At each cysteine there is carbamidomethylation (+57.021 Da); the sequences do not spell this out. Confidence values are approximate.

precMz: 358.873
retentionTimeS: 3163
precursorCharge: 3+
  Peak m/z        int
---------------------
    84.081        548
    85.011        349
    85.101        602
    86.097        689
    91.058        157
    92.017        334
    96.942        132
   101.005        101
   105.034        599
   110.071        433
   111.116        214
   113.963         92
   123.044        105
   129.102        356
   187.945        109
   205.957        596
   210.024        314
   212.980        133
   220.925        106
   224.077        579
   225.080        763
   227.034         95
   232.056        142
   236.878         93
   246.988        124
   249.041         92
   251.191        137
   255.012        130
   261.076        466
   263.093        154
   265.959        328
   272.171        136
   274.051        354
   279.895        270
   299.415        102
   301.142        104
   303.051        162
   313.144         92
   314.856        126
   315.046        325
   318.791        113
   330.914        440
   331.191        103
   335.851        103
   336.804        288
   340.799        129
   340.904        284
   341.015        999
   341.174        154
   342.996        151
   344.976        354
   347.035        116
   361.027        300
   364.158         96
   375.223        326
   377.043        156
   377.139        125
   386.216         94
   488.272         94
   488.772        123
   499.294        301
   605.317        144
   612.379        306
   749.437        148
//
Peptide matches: {"VPEHLLNPR": 0.99}
Mods: none | Chemical formula: C48H79N15O13 | Explained intensity: 16% | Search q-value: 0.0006 | Measured neutral mass: 1073.597 Da
Assigned peaks: 86.10 = immonium L/I; 110.07 = immonium H; 272.17 = y2; 375.22 = y6^2+; 386.22 = y3; 488.27 = y8^2+; 499.29 = y4; 612.38 = y5; 749.44 = y6

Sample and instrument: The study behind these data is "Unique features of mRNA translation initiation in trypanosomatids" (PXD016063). The study's record names Leishmania tarentolae and Trypanosoma cruzi strain CL Brener. The study determines the cryo-EM structure of the 43S pre-initiation complex from Trypanosoma cruzi and compares features with mammals. Mass spectrometry identified the protein composition of purified initiation complexes, including a kinetoplastid-specific DDX60-like helicase. Digestion: trypsin. MS instrument: Q Exactive.